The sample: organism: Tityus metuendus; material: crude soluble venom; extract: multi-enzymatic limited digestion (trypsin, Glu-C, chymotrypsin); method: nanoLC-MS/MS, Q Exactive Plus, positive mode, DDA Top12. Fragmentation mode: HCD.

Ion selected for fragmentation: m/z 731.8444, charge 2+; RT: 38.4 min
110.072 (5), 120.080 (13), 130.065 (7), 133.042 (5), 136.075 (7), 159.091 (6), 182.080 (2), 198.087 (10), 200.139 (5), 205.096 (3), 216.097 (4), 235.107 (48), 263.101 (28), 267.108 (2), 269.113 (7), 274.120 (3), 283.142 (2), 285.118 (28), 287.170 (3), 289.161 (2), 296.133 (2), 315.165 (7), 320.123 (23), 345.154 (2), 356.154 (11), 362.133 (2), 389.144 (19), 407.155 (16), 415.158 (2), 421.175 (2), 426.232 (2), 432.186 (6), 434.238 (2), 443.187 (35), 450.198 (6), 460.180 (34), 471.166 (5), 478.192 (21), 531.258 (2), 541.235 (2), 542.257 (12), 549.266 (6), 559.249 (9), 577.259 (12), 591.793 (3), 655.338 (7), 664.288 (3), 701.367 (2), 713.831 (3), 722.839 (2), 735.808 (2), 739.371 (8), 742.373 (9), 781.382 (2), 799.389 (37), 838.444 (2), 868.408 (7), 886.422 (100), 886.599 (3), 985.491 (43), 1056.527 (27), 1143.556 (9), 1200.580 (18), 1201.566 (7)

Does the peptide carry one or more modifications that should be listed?
Modifications to report: none.

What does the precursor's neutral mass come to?
1461.674 Da, the result of (m/z minus 1.00728) times 2.

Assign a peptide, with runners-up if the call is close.
DFGSAVSGSLVSAHE (prob. 0.99)

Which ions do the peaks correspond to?
- 285.118: y2
- 356.154: y3
- 443.187: y4
- 542.257: y5
- 655.338: y6
- 742.373: y7
- 799.389: y8
- 886.422: y9
- 985.491: y10
- 1056.527: y11
- 1143.556: y12
- 1200.580: y13
- 263.101: b2
- 320.123: b3
- 407.155: b4
- 478.192: b5
- 577.259: b6
- 664.288: b7
- 267.108: y2-H2O
- 781.382: y8-H2O
- 868.408: y9-H2O
- 591.793: y13-H2O++
- 389.144: b4-H2O
- 460.180: b5-H2O
- 559.249: b6-H2O
- 235.107: a2
- 450.198: a5
- 549.266: a6
- 722.839: precursor-H2O++
- 198.087: internal GSA-H2O
- 205.096: internal FG
- 216.097: internal GSA
- 296.133: internal SAH
- 315.165: internal GSAV
- 110.072: imm. H
- 120.080: imm. F

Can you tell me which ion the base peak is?
m/z 886.422 is identified as y9, representing the last 9 residues (SGSLVSAHE), charge 1+.

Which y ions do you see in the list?
y2, y3, y4, y5, y6, y7, y8, y9, y10, y11, y12 and y13.